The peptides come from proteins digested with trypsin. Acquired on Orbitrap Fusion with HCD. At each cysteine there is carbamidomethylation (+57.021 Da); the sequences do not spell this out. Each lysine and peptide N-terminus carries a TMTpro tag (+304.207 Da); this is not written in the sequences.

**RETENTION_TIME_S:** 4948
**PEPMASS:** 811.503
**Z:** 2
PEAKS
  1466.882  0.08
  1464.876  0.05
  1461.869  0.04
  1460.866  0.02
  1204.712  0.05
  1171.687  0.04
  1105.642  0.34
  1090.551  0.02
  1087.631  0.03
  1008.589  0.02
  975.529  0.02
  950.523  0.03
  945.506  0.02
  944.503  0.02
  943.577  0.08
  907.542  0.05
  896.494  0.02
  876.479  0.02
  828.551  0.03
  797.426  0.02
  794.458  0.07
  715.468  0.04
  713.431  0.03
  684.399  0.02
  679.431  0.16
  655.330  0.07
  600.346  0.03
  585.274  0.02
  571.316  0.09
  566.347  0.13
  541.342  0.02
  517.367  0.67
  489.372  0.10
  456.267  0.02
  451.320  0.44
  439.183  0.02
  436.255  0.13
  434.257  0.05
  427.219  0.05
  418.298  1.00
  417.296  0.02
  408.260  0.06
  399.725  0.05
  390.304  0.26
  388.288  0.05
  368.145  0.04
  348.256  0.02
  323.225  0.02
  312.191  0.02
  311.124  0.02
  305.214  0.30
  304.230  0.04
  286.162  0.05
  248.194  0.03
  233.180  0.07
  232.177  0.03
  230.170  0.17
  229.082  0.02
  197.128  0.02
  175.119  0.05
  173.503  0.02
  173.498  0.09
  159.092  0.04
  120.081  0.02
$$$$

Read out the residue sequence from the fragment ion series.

The precursor m/z of 811.503 at charge 2+ translates to a neutral mass of 1620.991 Da.

Series: y; read from: C-terminus; start: water plus a proton (19.018):
y1 451.320: +432.302 = K(+304.21)
y2 566.347: +115.027 = D
y3 679.431: +113.084 = L/I
y4 794.458: +115.027 = D
y5 907.542: +113.084 = L/I
y6 1008.589: +101.047 = T
y7 1105.642: +97.053 = P
y8 1204.712: +99.070 = V
From the final y ion to the whole peptide (MH+): 417.29 = L/I with the terminal +304.21

Starting from a proton (1.007), the b series reads from the N-terminus:
b1 418.298: +417.291 = L/I with the terminal +304.21
b2 517.367: +99.069 = V
b4 715.468: +198.101 = tentatively P + T, order unknown
b5 828.551: +113.083 = L/I
b6 943.577: +115.026 = D
b8 1171.687: +228.110 = tentatively D + L/I, or E + V, or M + P, order unknown
Gap from the last b ion to MH+ - H2O: 432.30 = K(+304.21)

The matched sequence, LVPTLDLDK, has a theoretical mass of 1620.995 Da. These steps cannot tell L from I.

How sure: very high, 99%
Peak labels: 451.320 y1, 566.347 y2, 679.431 y3, 794.458 y4, 907.542 y5, 1008.589 y6, 1105.642 y7, 1204.712 y8, 418.298 b1, 517.367 b2, 715.468 b4, 828.551 b5, 943.577 b6, 1171.687 b8, 1087.631 y7-H2O, 390.304 a1, 489.372 a2, 197.128 VP internal, 312.191 PTL internal, 427.219 PTLD internal, 655.330 PTLDLD internal, 305.214 whole tag